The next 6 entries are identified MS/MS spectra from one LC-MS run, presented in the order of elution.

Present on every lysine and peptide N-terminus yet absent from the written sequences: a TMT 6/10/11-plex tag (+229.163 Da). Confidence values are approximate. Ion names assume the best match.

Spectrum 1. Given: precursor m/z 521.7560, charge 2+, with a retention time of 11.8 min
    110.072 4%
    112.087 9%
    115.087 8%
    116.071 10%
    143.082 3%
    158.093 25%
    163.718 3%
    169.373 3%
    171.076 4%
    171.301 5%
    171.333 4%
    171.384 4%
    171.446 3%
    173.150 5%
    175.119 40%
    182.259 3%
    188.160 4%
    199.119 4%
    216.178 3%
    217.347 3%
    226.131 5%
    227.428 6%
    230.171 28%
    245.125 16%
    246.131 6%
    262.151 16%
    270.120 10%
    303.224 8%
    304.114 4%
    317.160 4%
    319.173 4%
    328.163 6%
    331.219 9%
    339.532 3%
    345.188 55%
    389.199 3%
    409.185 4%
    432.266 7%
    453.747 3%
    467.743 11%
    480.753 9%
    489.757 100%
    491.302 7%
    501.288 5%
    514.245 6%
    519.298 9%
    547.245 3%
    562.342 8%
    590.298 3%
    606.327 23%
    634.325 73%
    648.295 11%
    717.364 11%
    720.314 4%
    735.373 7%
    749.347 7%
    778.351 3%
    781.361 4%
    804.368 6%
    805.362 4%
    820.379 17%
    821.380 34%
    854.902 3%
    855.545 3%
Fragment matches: imm(R-17) at 112.087; y1-17 at 158.093; y1 at 175.119; whole tag at 230.171; y2-17 at 245.125; y2 at 262.151; a1 at 303.224; int(TSD) at 304.114; b1 at 331.219; y3-64 at 345.188; y3 at 409.185; b2 at 432.266; precursor-64^2 at 489.757; a3 at 491.302; b3-18 at 501.288; b3 at 519.298; y5-64 at 547.245; a4 at 606.327; b4 at 634.325; y6-64 at 648.295; b5-64 at 717.364; b5 at 781.361
Call: TTSDM(+15.99)SR - 99%
Mass error: +1.0 ppm | Protein: RNA-binding protein NOB1 (NOB1, Q9ULX3) | Position in protein: 276-282 | Species: Homo sapiens | Observed mass: 1041.497 Da

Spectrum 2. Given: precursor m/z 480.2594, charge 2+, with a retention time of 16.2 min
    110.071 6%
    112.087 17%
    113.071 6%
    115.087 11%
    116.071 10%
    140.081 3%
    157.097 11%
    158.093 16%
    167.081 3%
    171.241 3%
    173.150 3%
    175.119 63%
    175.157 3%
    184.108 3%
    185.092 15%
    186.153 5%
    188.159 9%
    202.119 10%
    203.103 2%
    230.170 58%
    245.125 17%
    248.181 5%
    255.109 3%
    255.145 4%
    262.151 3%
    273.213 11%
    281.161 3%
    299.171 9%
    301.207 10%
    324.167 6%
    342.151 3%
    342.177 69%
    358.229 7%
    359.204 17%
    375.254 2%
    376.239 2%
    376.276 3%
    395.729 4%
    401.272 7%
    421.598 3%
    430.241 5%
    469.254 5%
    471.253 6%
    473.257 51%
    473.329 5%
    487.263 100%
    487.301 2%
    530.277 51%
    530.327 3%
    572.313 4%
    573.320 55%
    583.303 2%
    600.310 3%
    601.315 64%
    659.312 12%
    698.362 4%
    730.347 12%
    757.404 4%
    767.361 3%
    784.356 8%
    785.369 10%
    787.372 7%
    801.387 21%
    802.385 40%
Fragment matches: imm(R-17) at 112.087; int(PS-28) at 157.097; y1-17 at 158.093; int(PS-18) at 167.081; y1 at 175.119; int(PS) at 185.092; whole tag at 230.170; y2-17 at 245.125; y2 at 262.151; a1 at 273.213; b1 at 301.207; y3-17 at 342.177; b2 at 358.229; y3 at 359.204; y4 at 430.241; y5-18 at 469.254; precursor-18^2 at 471.253; b3 at 473.257; y5 at 487.263; b4 at 530.277; a5 at 573.320; b5-18 at 583.303; b5 at 601.315; y7 at 659.312; b6 at 698.362
Call: AGDGAPSR - 99%
Mass error: +0.8 ppm | Protein: Isoform 2 of Negative elongation factor B (NELFB, Q8WX92-2) | Position in protein: 34-41 | Species: Homo sapiens | Observed mass: 958.504 Da

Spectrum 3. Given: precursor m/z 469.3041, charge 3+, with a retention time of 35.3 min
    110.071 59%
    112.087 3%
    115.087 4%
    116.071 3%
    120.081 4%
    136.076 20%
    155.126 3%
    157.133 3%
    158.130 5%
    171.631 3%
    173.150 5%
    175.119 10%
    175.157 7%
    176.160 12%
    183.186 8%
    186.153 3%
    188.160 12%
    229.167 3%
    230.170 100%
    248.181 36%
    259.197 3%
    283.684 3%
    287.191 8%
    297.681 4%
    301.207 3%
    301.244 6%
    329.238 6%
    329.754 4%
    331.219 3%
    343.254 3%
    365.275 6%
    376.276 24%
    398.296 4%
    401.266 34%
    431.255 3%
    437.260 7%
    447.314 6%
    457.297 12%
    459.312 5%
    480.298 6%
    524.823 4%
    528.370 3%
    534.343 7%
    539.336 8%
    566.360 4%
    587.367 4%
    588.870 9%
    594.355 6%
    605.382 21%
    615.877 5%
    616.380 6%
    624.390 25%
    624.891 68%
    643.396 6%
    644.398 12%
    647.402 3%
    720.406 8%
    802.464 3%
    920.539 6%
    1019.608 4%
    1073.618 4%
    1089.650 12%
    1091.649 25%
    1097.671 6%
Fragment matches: whole tag at 230.170; a1 at 301.244; b1 at 329.238; y1 at 376.276; b3^2 at 401.266; y2 at 447.314; b5^2 at 480.298; y3 at 534.343; y6^2 at 539.336; y4-18 at 587.367; y4 at 605.382; y5 at 720.406
Call: VKDASAK - 99%
Mass error: -0.3 ppm | Protein: Sorting nexin-6 (SNX6, Q9UNH7) | Position in protein: 224-230 | Species: Homo sapiens | Observed mass: 1404.890 Da

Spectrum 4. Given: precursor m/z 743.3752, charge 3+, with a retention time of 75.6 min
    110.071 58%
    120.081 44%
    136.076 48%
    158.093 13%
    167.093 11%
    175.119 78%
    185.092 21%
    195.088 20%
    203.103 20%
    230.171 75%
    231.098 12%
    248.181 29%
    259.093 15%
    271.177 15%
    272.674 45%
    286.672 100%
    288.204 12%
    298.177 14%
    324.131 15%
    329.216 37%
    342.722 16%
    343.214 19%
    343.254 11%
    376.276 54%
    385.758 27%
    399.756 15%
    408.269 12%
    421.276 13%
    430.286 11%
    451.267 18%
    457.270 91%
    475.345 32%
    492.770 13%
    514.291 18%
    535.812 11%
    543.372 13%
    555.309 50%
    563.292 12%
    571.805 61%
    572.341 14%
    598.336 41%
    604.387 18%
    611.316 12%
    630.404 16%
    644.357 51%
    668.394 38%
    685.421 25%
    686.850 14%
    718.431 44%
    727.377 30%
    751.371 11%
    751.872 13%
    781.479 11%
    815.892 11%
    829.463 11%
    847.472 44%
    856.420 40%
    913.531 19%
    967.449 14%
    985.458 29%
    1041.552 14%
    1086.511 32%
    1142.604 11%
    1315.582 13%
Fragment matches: imm(F) at 120.081; imm(Y) at 136.076; y1-17 at 158.093; y1 at 175.119; int(TE-28) at 203.103; whole tag at 230.171; int(TE) at 231.098; int(EE) at 259.093; y2-17 at 271.177; b3^2 at 286.672; y2 at 288.204; b4^2 at 343.214; b5^2 at 399.756; y3 at 451.267; b6^2 at 457.270; b7^2 at 514.291; b3-17 at 555.309; b8-17^2 at 563.292; b8^2 at 571.805; b3 at 572.341; y4 at 598.336; b4-17 at 668.394; b4 at 685.421; b10^2 at 686.850; y5 at 727.377; b11^2 at 751.371; b11^2 M+1 at 751.872; b5-17 at 781.479; b12^2 at 815.892; y6 at 856.420; b6 at 913.531; y7-18 at 967.449; y7 at 985.458; y8 at 1086.511; b8 at 1142.604; y10 at 1315.582
Call: RGEIIDNDTEEEFYLR - 99%
Mass error: +3.5 ppm | Protein: Beta-catenin-like protein 1 (CTNNBL1, Q8WYA6) | Position in protein: 469-484 | Species: Homo sapiens | Observed mass: 2227.104 Da

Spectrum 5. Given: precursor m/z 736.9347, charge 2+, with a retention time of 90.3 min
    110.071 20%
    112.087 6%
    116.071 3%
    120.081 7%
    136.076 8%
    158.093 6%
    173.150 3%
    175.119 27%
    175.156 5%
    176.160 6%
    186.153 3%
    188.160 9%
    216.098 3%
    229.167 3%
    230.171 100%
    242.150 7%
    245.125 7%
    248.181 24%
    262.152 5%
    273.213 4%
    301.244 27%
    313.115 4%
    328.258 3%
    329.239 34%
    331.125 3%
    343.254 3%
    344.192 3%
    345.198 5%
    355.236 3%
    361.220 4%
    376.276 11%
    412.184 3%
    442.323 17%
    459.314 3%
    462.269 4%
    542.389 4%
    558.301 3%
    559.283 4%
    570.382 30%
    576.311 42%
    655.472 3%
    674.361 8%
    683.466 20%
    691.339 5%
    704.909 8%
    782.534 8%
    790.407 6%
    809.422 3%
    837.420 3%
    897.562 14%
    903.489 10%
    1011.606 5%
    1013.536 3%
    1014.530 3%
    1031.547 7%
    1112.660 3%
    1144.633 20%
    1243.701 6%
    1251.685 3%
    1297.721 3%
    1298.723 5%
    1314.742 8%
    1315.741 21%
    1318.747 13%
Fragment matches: imm(R-17) at 112.087; y1-17 at 158.093; y1 at 175.119; int(NT) at 216.098; whole tag at 230.171; int(LQ) at 242.150; y2-17 at 245.125; y2 at 262.152; a1 at 301.244; int(DNT-18) at 313.115; b1 at 329.239; int(DNT) at 331.125; y3-17 at 344.192; int(LQI) at 355.236; y3 at 361.220; b2 at 442.323; y4 at 462.269; a3 at 542.389; y5-18 at 558.301; y5-17 at 559.283; b3 at 570.382; y5 at 576.311; a4 at 655.472; b4 at 683.466; y6 at 691.339; b5 at 782.534; y7 at 790.407; b6 at 897.562; y8 at 903.489; b7 at 1011.606; y9-18 at 1013.536; y9-17 at 1014.530; y9 at 1031.547; b8 at 1112.660; y10 at 1144.633
Call: VLQIVDNTVSR - 99%
Mass error: -0.9 ppm | Protein: Zinc finger E-box-binding homeobox 2 (ZEB2, O60315) | Position in protein: 463-473 | Species: Homo sapiens | Observed mass: 1471.855 Da

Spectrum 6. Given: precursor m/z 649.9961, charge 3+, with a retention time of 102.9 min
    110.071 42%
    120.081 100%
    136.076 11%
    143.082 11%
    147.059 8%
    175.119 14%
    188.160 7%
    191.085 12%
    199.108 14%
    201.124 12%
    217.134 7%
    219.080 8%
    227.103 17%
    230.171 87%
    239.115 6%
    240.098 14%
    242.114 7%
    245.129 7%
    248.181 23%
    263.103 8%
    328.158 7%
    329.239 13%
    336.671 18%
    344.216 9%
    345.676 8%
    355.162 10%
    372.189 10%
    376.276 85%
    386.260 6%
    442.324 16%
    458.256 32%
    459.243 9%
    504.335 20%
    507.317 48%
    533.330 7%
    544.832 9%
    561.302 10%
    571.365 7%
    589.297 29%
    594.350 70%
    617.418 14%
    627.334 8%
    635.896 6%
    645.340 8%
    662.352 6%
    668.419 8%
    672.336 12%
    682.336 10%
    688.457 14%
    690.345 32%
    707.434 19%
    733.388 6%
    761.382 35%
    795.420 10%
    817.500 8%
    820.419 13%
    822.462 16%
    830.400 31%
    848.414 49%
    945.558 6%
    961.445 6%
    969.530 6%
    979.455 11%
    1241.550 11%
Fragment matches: imm(F) at 120.081; int(SM-28) at 191.085; int(LS) at 201.124; int(SM) at 219.080; whole tag at 230.171; int(FD) at 263.103; b1 at 344.216; y1 at 376.276; b2 at 458.256; y2 at 507.317; a3 at 561.302; b3 at 589.297; y3 at 594.350; a4 at 662.352; b4-18 at 672.336; b4 at 690.345; y4 at 707.434; a5 at 733.388; b5 at 761.382; a6 at 820.419; y5 at 822.462; b6-18 at 830.400; b6 at 848.414; b7-18 at 961.445; y6 at 969.530; b7 at 979.455; b9 at 1241.550
Call: NNMTASMFDLSMK - 99%
Mass error: -0.3 ppm | Observed mass: 1946.966 Da

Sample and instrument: Taxon: Homo sapiens. The sample: strain: HUDEP2; material: cells; mixed conditions: wild type and HBB knockout. The peptides result from digestion with trypsin. MS/MS on LTQ Orbitrap, fragmentation by HCD.